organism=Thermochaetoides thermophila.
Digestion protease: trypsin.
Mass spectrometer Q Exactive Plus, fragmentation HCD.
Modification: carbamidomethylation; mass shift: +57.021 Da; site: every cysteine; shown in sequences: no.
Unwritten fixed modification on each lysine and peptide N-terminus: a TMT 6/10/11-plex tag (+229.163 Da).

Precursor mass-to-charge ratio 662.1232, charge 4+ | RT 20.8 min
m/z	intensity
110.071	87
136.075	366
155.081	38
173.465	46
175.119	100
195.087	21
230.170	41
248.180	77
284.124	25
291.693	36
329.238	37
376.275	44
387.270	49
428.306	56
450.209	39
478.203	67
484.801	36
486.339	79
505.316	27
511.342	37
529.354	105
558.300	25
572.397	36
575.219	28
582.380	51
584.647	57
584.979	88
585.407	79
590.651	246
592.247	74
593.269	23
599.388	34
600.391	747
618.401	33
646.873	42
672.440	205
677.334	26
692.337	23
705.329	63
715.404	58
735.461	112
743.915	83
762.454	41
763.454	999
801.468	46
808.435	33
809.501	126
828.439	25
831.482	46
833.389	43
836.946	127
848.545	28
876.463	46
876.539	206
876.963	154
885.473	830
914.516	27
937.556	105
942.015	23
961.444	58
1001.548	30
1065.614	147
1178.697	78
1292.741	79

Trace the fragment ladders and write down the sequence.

Taking the precursor at m/z 662.1232 with its charge of 4+, we get a neutral mass of 2644.464 Da.

y series from the C-terminal end, starting value H2O + H+ (19.018):
y1 175.119: +156.101 = R
y3 387.270: +212.151 = a gap that may be L/I + V (this step gives no order)
y4 486.339: +99.069 = V
y5 585.407: +99.068 = V
y6 672.440: +87.033 = S
y7 809.501: +137.061 = H
y8 937.556: +128.055 = Q
y9 1065.614: +128.058 = Q
y10 1178.697: +113.083 = L/I
y11 1292.741: +114.044 = N
Last y ion to whole peptide (MH+): 1352.73 = unidentified residues

b ladder as read from the N-terminus, with a proton (1.007) as the base:
b1 329.238: +328.231 = V with the terminal +229.16
b2 428.306: +99.068 = V
b3 529.354: +101.048 = T
b4 600.391: +71.037 = A
b5 763.454: +163.063 = Y
b6 876.539: +113.085 = L/I

Between the cleavages of b 876.539 and y 1292.741, by the precursor mass: 477.20 = unidentified residues

Putting the steps together: VVTAYL<gap 477.20>NLQQHSVV<gap 212.151>R. This is not a full sequence. I and L are not distinguished.

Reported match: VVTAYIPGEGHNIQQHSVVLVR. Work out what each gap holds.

PGEGH weighs 477.197, for the gap of 477.20.
LV weighs 212.152, for the gap of 212.151.
Whole peptide: calculated 2644.465 Da, measured 2644.464.

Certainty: 0.99
Annotation: 110.071 (H immonium), 136.075 (Y immonium), 155.081 (int PG), 175.119 (y1), 195.087 (int GH), 230.170 (cleaved tag), 284.124 (int PGE), 329.238 (b1), 387.270 (y3), 428.306 (b2), 478.203 (int PGEGH), 486.339 (y4), 511.342 (b3-H2O), 529.354 (b3), 558.300 (y15+++), 572.397 (a4), 582.380 (b4-H2O), 585.407 (y5), 590.651 (y16+++), 592.247 (int PGEGHN), 600.391 (b4), 646.873 (y11++), 672.440 (y6), 715.404 (y12++), 735.461 (a5), 743.915 (y13++), 763.454 (b5), 808.435 (y14++), 809.501 (y7), 828.439 (y15-NH3++), 836.946 (y15++), 848.545 (a6), 876.463 (y16-H2O++), 876.539 (b6), 876.963 (y16-NH3++), 885.473 (y16++), 937.556 (y8), 942.015 (y17++), 1065.614 (y9), 1178.697 (y10), 1292.741 (y11)